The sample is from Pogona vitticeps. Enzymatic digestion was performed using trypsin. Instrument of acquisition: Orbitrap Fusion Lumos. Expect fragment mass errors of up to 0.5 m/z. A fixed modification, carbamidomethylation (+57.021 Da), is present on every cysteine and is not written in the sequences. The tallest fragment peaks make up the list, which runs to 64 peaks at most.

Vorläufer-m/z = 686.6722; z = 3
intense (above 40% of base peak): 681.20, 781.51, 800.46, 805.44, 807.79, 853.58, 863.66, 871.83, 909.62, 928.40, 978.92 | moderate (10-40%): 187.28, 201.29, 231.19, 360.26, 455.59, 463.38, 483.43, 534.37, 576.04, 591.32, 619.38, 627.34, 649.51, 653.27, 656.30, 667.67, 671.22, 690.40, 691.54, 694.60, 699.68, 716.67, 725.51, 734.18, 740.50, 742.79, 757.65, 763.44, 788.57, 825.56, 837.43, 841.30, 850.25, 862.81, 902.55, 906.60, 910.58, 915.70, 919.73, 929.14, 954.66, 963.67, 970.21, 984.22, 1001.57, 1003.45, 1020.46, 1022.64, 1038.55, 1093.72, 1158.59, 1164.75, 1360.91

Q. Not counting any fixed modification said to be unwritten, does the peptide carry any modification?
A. No.

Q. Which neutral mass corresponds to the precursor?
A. Subtract 1.00728 from the m/z and multiply the result by 3: 2056.995 Da.

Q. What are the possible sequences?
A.
#1 NLRVPCLGQNTDVQKSDN (prob. 0.99)

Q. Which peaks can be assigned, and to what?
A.
mz,ion
231.19,y2-NH3+
463.38,y4+
483.43,b4+
591.32,y5+
627.34,b11++
690.40,y6+
725.51,b13-H2O++
740.50,b6+
788.57,y14++
805.44,y7+
825.56,a7+
853.58,b7+
862.81,b15++
906.60,y8+
954.66,b17-H2O++
963.67,b17++ or y17-H2O++
1020.46,y9+
1038.55,b9+